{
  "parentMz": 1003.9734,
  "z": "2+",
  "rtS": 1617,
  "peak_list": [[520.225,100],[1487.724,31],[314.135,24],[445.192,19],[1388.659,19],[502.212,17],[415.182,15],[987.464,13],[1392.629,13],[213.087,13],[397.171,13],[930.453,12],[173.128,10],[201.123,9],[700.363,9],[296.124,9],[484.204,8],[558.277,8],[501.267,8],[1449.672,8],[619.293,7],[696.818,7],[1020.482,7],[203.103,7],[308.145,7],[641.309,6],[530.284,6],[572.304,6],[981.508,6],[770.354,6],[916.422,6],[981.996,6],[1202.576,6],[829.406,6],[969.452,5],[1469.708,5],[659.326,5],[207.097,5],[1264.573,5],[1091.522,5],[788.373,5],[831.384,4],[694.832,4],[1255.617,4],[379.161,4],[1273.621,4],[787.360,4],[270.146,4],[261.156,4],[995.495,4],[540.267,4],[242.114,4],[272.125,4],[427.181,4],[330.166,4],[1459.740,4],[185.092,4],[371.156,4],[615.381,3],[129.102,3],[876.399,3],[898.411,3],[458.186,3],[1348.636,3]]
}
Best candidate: SLEDITEQAKSADVPDTTS
Certainty: 0.99
Error: -0.3 ppm; Protein match: DNA recombination protein RmuC (Amuc_0178, B2ULX8); Position in protein: 399-417; Species: Akkermansia muciniphila; Observed mass: 2005.932 Da
Assignments: 207.097 y(2); 308.145 y(3); 520.225 y(5); 619.293 y(6); 1020.482 y(10); 1091.522 y(11); 1348.636 y(13); 1449.672 y(14); 201.123 b(2); 330.166 b(3); 445.192 b(4); 558.277 b(5); 659.326 b(6); 788.373 b(7); 916.422 b(8); 987.464 b(9); 1202.576 b(11); 1273.621 b(12); 1388.659 b(13); 694.832 b(13)^2+; 1487.724 b(14); 502.212 y(5)-H2O; 427.181 b(4)-H2O; 540.267 b(5)-H2O; 641.309 b(6)-H2O; 770.354 b(7)-H2O; 898.411 b(8)-H2O; 969.452 b(9)-H2O; 1255.617 b(12)-H2O; 1469.708 b(14)-H2O; 173.128 a(2); 530.284 a(5); 185.092 int PD-CO; 203.103 int TT; 213.087 int PD; 296.124 int PDT-H2O; 314.135 int PDT; 415.182 int PDTT

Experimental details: The sample is from Akkermansia muciniphila ATCC BAA-835. Sample details: strain: MucT (ATCC BAA-835); material: cells; medium: basal medium; treatment: vehicle control; time: 12 h. Digest: trypsin. Spectra were acquired by HCD fragmentation; the instrument was Orbitrap Exploris 480.